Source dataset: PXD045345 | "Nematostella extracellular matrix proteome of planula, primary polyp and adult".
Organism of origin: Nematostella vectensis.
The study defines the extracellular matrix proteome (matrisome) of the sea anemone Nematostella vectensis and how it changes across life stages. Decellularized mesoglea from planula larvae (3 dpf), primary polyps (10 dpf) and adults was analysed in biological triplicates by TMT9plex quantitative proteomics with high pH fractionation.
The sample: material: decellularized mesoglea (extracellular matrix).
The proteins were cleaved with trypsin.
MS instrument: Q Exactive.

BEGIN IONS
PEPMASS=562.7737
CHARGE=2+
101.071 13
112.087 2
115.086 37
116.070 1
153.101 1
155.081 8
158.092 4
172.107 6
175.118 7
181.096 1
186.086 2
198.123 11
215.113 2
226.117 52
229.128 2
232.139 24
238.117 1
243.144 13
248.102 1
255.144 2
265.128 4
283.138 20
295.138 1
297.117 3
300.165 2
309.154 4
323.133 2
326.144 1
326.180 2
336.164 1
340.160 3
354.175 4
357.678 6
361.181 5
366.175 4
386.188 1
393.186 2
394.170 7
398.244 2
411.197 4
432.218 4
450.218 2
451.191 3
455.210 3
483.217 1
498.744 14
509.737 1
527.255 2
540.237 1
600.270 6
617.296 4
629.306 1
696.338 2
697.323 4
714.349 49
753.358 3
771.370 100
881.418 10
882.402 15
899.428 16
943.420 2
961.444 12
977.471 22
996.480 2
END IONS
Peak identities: 771.370: y8+, 226.117: b3+, 714.349: y7+, 232.139: y2+, 283.138: int. GPQ, 899.428: y9+, 882.402: y9-NH3+, 498.744: y10++, 101.071: a2+, 198.123: a3+, 881.418: y9-H2O+, 155.081: int. GP, 394.170: b5-NH3+, 175.118: y1+, 357.678: y7++, 600.270: y6-NH3+, 361.181: y3+, 697.323: y7-NH3+, 309.154: y6++, 432.218: y4+, 617.296: y6+, 158.092: y1-NH3+, 411.197: b5+, 354.175: b4+, 753.358: y8-H2O+, 340.160: int. GPQG, 996.480: y10+, 696.338: y7-H2O+, 326.180: a4+, 527.255: y11++, 186.086: int. QG, 215.113: y2-NH3+, 393.186: b5-H2O+, 450.218: y9++, 112.087: immonium R-NH3, 386.188: y8++, 336.164: b4-H2O+, 540.237: int. PQGAEG, 483.217: int. PQGAE
Rank 1: AGPQGPQGAEGR
How sure: 99%
PTMs: none; Chemical formula: C45H73N17O17; Monoisotopic mass: 1123.5370 Da; Error: -3.7 ppm; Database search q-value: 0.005; Species: Nematostella vectensis; Order not shown by the fragments: Q7-G8